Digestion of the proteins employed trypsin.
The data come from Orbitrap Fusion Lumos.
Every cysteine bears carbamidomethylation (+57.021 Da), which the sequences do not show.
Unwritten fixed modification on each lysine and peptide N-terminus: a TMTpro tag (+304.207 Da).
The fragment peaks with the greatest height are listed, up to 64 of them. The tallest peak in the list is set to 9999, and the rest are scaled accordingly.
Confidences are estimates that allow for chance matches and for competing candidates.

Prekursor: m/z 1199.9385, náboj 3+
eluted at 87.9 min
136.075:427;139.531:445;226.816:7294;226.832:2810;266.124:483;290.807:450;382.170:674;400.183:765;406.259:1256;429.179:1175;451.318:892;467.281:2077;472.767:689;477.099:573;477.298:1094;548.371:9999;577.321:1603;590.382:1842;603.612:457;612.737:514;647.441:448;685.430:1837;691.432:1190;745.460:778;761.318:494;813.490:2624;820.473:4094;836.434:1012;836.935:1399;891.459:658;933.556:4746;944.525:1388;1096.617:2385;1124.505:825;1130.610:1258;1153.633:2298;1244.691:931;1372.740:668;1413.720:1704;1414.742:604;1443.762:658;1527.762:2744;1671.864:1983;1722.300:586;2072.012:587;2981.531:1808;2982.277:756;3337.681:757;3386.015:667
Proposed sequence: TALTELYGMENPSSQPMAELWMGAHPK [99%]
Modifications: only the fixed ones
Molecular formula: C147[13C]14H251N35[15N]4O47S3
Precursor mass error: -0.7 ppm
Explained intensity: 66%
Backbone bonds with an ion: 19 of 26
Measured neutral mass: 3596.794 Da
Order not fixed by the main ion series: M9-E10, P12-Q15, P16-M17, E19-L20, G23-A24
Peak labels: 136.08 [imm Y] | 266.12 [int(GAH)] | 400.18 [int(PSSQ)] | 406.26 [b1] | 429.18 [int(PMAE)] | 451.32 [y1] | 472.77 [y6 2+] | 477.30 [b2] | 548.37 [y2] | 590.38 [b3] | 685.43 [y3] | 691.43 [b4] | 813.49 [y5] | 820.47 [b5] | 836.43 [y12 2+] | 836.94 [y12 2+ isotope] | 891.46 [y13-H2O 2+] | 933.56 [b6] | 944.53 [y6] | 1096.62 [b7] | 1130.61 [y7] | 1153.63 [b8] | 1372.74 [y9] | 1413.72 [b10] | 1443.76 [y10] | 1527.76 [b11] | 1671.86 [y12]